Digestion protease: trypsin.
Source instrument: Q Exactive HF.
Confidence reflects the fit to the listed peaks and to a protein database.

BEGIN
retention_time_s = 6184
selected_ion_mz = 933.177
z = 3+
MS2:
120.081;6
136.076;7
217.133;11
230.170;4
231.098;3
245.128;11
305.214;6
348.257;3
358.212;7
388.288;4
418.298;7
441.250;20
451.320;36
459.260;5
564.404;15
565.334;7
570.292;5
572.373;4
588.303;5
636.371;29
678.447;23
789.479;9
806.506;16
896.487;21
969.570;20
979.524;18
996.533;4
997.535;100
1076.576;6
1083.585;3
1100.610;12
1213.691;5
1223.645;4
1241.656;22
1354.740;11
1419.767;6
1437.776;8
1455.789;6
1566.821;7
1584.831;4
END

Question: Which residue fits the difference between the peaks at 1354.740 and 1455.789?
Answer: The residue matching the gap of 101.049 is threonine (T), residue mass 101.048.

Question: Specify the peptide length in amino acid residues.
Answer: It contains 18 residues.

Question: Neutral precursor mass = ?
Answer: 2796.509 Da, the result of (m/z minus 1.00728) times 3.

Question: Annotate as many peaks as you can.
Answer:
451.320  y1
564.404  y2
678.447  y3
806.506  y4
969.570  y5
1100.610  y6
1213.691  y7
418.298  b1
565.334  b2
636.371  b3
896.487  b5
997.535  b6
1241.656  b8
1354.740  b9
1455.789  b10
1584.831  b11
789.479  y4-17
1083.585  y6-17
572.373  b3-64
979.524  b6-18
1076.576  b7-18
1223.645  b8-18
1437.776  b10-18
1566.821  b11-18
217.133  int(PF-28)
231.098  int(TE)
245.128  int(PF)
358.212  int(PFL)
459.260  int(TPFL)
588.303  int(PFLTE)
120.081  Imm-F
136.076  Imm-Y
305.214  whole tag

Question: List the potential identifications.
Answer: [TMTpro]-LM[Oxidation]APYTPFLTELMYQNLK[TMTpro] (confidence 99%)